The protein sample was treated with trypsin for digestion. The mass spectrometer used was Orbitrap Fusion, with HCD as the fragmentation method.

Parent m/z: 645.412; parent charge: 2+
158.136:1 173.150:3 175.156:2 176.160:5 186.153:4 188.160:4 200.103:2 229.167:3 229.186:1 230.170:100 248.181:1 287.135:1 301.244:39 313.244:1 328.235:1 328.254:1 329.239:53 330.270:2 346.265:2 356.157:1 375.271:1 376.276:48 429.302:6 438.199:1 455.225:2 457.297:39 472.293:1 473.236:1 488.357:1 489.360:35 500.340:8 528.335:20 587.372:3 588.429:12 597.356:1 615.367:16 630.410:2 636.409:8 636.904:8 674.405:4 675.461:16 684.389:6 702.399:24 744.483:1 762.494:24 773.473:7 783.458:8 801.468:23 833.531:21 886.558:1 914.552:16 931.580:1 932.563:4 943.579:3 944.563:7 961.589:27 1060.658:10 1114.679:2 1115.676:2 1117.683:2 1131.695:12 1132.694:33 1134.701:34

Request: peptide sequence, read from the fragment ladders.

A precursor at m/z 645.412 with charge 2+ means a neutral mass of 1288.809 Da.

y series (read from the C-terminus; start 19.018, water plus a proton):
y1 376.276: +357.258 = K(+229.16)
y2 489.360: +113.084 = L/I
y3 588.429: +99.069 = V
y4 675.461: +87.032 = S
y5 762.494: +87.033 = S
y6 833.531: +71.037 = A
y7 961.589: +128.058 = Q
Step from the final y ion to the whole peptide (MH+): 328.23 = V with the terminal +229.16

b series, N-terminal end first, starting from the mass of a proton (1.007):
b1 329.239: +328.232 = V with the terminal +229.16
b2 457.297: +128.058 = Q
b3 528.335: +71.038 = A
b4 615.367: +87.032 = S
b5 702.399: +87.032 = S
b6 801.468: +99.069 = V
b7 914.552: +113.084 = L/I
Subtracting water and the last b ion from MH+: 357.25 = K(+229.16)

Matched to [+229.1629]-VQASSVLK[+229.1629], 1288.812 Da calc. Telling L from I takes more than these masses.

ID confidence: 99%
Fragment assignments: 376.28 is y1 | 489.36 is y2 | 588.43 is y3 | 675.46 is y4 | 762.49 is y5 | 833.53 is y6 | 961.59 is y7 | 329.24 is b1 | 457.30 is b2 | 528.34 is b3 | 615.37 is b4 | 702.40 is b5 | 801.47 is b6 | 914.55 is b7 | 744.48 is y5-H2O | 943.58 is y7-H2O | 944.56 is y7-NH3 | 472.29 is y7-H2O 2+ | 597.36 is b4-H2O | 684.39 is b5-H2O | 783.46 is b6-H2O | 301.24 is a1 | 429.30 is a2 | 500.34 is a3 | 587.37 is a4 | 674.41 is a5 | 773.47 is a6 | 886.56 is a7 | 636.41 is p-H2O 2+ | 636.90 is p-NH3 2+ | 200.10 is internal-QA | 287.14 is internal-QAS | 230.17 is intact tag